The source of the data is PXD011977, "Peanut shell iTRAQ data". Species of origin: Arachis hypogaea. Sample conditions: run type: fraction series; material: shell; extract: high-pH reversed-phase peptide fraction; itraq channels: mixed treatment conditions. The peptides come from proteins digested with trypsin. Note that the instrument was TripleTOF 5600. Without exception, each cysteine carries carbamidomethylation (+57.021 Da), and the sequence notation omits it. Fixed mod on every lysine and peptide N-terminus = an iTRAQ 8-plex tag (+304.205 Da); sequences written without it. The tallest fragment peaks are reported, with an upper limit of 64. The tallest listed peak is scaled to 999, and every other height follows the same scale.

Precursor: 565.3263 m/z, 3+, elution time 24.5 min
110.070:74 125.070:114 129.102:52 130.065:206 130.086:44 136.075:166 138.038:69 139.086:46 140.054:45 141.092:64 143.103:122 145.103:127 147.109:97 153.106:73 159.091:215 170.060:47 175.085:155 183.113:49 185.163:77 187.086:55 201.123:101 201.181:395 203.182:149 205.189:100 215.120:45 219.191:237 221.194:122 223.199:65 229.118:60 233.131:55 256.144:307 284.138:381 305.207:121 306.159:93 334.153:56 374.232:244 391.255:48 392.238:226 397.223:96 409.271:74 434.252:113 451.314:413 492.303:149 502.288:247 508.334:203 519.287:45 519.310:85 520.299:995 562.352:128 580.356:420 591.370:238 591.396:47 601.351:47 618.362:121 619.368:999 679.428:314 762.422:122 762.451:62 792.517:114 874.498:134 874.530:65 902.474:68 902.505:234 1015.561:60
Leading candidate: SQVPWLVEK
ID confidence: 0.99
Other candidates: none
Modified residues: only the fixed ones; Theoretical neutral mass: 1693.0024 Da; Precursor error: -26.7 ppm; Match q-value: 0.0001; Neutral mass: 1692.957 Da
Assignments: 159.091 (imm W), 201.123 (int. VE-CO), 229.118 (int. VE), 256.144 (int. PW-CO), 284.138 (int. PW), 392.238 (b1), 397.223 (int. PWL), 451.314 (y1), 492.303 (a2), 502.288 (b2-H2O), 520.299 (b2), 562.352 (y2-H2O), 580.356 (y2), 591.370 (a3), 601.351 (b3-H2O), 619.368 (b3), 679.428 (y3), 792.517 (y4), 874.498 (a5), 902.505 (b5)